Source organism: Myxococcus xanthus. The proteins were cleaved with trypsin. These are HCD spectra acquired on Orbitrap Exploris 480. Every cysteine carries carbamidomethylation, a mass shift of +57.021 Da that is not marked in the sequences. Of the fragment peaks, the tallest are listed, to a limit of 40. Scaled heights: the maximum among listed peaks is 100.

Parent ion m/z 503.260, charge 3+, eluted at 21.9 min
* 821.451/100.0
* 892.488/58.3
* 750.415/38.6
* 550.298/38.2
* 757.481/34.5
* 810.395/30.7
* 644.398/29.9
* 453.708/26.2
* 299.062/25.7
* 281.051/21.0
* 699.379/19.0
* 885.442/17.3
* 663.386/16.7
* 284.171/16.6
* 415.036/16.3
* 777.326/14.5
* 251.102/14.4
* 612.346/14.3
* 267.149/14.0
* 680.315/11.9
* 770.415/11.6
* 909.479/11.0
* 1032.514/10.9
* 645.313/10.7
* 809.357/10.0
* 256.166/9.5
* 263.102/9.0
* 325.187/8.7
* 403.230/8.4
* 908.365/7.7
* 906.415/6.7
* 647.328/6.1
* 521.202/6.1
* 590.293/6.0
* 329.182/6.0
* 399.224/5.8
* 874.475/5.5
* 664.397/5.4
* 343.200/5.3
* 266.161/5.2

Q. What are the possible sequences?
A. SLQFFDASGTAVHK - 90%

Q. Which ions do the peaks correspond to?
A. 699.379 [y(7)] | 885.442 [y(9)] | 284.171 [y(2)] | 612.346 [y(6)] | 770.415 [y(8)] | 1032.514 [y(10)] | 645.313 [y(12)-H2O++] | 590.293 [y(11)++] | 329.182 [b(3)] | 266.161 [y(2)-H2O]
Probable second peptide in the scan: IAASIFVER [z=2] - 256.166 [b(3)] | 343.200 [b(4)] | 403.230 [y(3)] | 550.298 [y(4)] | 663.386 [y(5)] | 750.415 [y(6)] | 821.451 [y(7)] | 892.488 [y(8)]